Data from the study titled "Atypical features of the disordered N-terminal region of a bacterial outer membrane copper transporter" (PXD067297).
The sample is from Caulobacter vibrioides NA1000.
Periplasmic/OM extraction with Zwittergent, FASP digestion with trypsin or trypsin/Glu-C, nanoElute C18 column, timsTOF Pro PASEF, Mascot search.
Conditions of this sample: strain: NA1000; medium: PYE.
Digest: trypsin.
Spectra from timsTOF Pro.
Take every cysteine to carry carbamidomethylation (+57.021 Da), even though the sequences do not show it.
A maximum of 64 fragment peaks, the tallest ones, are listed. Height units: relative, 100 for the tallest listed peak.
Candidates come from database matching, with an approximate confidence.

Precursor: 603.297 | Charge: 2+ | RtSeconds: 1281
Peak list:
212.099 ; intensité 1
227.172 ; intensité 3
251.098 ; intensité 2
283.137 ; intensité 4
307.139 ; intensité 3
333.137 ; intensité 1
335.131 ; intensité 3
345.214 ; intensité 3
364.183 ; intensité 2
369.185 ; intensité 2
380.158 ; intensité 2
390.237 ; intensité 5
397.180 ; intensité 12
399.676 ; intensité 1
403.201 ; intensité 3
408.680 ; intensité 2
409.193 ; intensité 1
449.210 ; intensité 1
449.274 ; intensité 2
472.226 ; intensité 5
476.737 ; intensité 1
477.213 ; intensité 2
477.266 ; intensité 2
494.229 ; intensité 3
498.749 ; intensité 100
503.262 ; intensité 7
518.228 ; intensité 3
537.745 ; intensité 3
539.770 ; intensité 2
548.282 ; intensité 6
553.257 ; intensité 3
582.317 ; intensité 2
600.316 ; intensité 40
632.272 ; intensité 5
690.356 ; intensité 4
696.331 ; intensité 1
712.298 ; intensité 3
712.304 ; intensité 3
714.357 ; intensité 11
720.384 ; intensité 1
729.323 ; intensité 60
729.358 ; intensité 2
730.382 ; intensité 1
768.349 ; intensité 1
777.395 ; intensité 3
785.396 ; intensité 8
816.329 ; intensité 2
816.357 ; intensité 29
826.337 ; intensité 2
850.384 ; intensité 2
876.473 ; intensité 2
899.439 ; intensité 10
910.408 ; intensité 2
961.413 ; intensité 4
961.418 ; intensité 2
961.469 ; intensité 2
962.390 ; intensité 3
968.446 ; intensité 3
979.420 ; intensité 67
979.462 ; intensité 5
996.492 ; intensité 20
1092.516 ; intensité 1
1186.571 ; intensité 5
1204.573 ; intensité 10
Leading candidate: LIYSPNDNNR - 0.99
Molecular formula: C51H80N16O18 | Calculated monoisotopic mass: 1204.5836 Da | Share of listed intensity explained: 39% | Cleavages seen: 7 of 9 | Protein match: TonB-dependent outer membrane channel HutA (hutA, A0A0H3CA06) | Location: 260-269 | Taxon: Caulobacter vibrioides | Precursor neutral mass: 1204.579 Da | Order not shown by the fragments: N8-R10
What each peak is: b2 at 227.172 | IYS internal at 364.183 | b3 at 390.237 | y7-H2O++ at 399.676 | y3 at 403.201 | y7++ at 408.680 | a4 at 449.274 | b4 at 477.266 | y4 at 518.228 | y9-H2O++ at 537.745 | y5 at 632.272 | y6-NH3 at 712.304 | y6 at 729.323 | y7 at 816.357 | y8-H2O at 961.413 | y8-NH3 at 962.390 | y8 at 979.420 | y9 at 1092.516